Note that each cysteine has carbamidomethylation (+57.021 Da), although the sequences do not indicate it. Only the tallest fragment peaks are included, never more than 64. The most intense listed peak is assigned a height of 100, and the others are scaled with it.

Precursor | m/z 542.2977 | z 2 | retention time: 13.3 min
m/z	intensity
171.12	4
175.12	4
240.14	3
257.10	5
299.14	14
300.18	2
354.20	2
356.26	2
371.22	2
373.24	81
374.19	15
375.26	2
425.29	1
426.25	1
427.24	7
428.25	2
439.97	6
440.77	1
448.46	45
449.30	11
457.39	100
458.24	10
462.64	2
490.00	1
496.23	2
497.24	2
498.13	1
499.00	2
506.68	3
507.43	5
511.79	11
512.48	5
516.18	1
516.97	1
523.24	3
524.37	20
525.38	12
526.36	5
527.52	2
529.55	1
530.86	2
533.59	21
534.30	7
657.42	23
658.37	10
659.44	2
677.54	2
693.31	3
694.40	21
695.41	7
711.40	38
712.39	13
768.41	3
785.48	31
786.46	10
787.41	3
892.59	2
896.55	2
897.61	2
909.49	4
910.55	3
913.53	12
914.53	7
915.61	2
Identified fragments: {"171.12": "b(2)", "175.12": "y(1)", "299.14": "b(3)", "373.24": "y(3)", "374.19": "y(3) 13C", "427.24": "b(4)", "428.25": "b(4) 13C", "448.46": "y(7)-H2O++", "457.39": "y(7)++", "523.24": "b(5)-H2O", "533.59": "prec-H2O++", "657.42": "y(5)", "658.37": "y(5) 13C", "693.31": "b(6)-H2O", "694.40": "b(6)-NH3", "695.41": "b(6)-NH3 13C", "711.40": "b(6)", "712.39": "b(6) 13C", "768.41": "y(6)-NH3", "785.48": "y(6)", "786.46": "y(6) 13C", "909.49": "b(8)", "910.55": "b(8) 13C", "913.53": "y(7)", "914.53": "y(7) 13C"}
Rank 1: AVQQNK[Acetyl]PTR
Confidence: 0.99
Other candidates: n/a
Monoisotopic mass: 1082.5833 Da
Matched intensity: 76%
Bonds covered: 5 of 8
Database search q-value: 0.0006
Precursor neutral mass: 1082.581 Da
Order not shown by the fragments: A1-V2, N5-K6, P7-T8

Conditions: enzyme=trypsin. Measured on LTQ Orbitrap Elite (CID). Fragment m/z values are accurate only to about 0.5.